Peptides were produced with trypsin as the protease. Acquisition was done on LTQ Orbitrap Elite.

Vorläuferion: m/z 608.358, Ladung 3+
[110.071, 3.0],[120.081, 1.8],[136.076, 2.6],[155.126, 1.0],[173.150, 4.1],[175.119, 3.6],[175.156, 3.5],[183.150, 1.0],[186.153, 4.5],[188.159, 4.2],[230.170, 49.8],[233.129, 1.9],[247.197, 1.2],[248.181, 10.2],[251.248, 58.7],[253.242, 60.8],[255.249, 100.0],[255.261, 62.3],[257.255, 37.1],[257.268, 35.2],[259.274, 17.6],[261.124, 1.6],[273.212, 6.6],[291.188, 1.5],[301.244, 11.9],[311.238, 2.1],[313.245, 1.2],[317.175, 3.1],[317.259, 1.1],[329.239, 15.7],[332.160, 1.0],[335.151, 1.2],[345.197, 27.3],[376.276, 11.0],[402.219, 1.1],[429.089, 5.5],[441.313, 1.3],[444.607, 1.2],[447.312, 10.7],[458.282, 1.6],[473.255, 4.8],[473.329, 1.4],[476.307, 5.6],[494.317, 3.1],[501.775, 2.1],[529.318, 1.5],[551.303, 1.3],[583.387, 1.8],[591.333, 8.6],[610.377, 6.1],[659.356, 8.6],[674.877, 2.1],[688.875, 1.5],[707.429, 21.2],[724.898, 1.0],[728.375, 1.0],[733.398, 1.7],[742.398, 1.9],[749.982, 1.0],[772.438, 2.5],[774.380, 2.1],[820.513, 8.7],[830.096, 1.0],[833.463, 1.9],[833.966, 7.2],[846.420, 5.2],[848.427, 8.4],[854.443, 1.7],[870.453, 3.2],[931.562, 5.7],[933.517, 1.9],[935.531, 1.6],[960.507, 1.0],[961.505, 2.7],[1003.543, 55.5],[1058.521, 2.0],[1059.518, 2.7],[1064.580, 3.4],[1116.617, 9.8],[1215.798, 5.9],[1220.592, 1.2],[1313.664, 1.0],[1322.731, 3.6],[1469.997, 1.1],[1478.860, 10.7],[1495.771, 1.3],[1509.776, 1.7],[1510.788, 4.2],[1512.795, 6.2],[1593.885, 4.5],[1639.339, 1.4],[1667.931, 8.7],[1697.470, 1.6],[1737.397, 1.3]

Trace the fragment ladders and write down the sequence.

A precursor at m/z 608.358 with charge 3+ means a neutral mass of 1822.052 Da.

From a start of water plus a proton (19.018), the y ions read from the C-terminal end:
y1 376.276: +357.258 = K(+229.16)
y2 447.312: +71.036 = A
y3 610.377: +163.065 = Y
y4 707.429: +97.052 = P
y5 820.513: +113.084 = L/I
y6 935.531: +115.018 = D
y7 1064.580: +129.049 = E
y9 1478.860: +414.280 = a gap that fits G + K(+229.16) (order open)
Subtract the last y ion from the whole peptide (MH+): 344.20 = a mass that would fit D, after taking off the terminal +229.16

b series, read from the N-terminus, starting from a proton (1.007):
b1 345.197: +344.190 = a mass that would fit D, after taking off the terminal +229.16
b2 402.219: +57.022 = G
b ion 1003.543: +601.324 = an open gap

Between the cleavages of b 402.219 and y 1064.580, by the precursor mass: 357.27 = K(+229.16)

Combined: [344.190 Da]GK[+229.1629]EDLPYAK[+229.1629]. These steps give only the mass of each gap. L stands for leucine or isoleucine, which have the same mass.

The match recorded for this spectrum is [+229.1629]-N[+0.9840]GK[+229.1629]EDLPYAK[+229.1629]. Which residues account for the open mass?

[+229.1629]-N[+0.9840] weighs 344.190, for the gap of 344.190.
Its calculated mass is 1822.045 Da, and the precursor gives 1822.052.

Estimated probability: 99%
Peak labels:
mz,ion
376.276,y1
447.312,y2
610.377,y3
707.429,y4
820.513,y5
935.531,y6
1064.580,y7
1478.860,y9
345.197,b1
402.219,b2
1003.543,b5
688.875,b8 2+
332.160,int. PYA
659.356,int. GK[+229.1629]ED
136.076,imm(Y)
230.170,cleaved tag